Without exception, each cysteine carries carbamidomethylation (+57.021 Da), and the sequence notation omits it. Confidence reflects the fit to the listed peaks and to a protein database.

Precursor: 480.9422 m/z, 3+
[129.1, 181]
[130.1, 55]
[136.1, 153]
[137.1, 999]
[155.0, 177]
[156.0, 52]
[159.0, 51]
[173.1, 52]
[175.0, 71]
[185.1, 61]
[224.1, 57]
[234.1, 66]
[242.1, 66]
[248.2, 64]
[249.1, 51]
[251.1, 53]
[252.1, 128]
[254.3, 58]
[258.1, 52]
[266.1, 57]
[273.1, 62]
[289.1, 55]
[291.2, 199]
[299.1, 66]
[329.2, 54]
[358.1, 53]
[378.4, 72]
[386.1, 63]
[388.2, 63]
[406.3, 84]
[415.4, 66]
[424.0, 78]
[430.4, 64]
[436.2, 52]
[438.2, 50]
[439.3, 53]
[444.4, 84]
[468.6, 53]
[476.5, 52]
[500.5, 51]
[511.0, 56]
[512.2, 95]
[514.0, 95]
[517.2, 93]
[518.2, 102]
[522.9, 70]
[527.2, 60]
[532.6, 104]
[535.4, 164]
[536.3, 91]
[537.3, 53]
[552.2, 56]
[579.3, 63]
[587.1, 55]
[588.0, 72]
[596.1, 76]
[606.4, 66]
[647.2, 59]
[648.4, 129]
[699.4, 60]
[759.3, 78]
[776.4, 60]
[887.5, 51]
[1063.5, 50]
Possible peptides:
* IK(+8.01)QSAEQLEDK(+8.01)K(+8.01): 0.99
Modified residues: a heavy SILAC label on K2, a heavy SILAC label on K11 and a heavy SILAC label on K12 | Elemental formula: C42[13C]18H105N11[15N]6O22 | Matched intensity: 38% | Cleavages seen: 6 of 11 | Residues the ladder does not order: I1-Q3, S4-Q7
Fragment ions: y1 at 155.0, y2 at 291.2, y3 at 406.3, y4 at 535.4, y5 at 648.4, y9 at 1063.5, y9^2 at 532.6, b3 at 378.4, y1-18 at 137.1, y4-18 at 517.2, y7-18^2 at 444.4

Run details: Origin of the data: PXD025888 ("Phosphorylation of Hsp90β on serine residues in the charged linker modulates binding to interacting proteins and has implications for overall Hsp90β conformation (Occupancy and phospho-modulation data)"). The specimen is from Homo sapiens. Mass spectrometer used: Orbitrap Fusion. Low-resolution MS/MS; allow 0.5 m/z on fragment masses.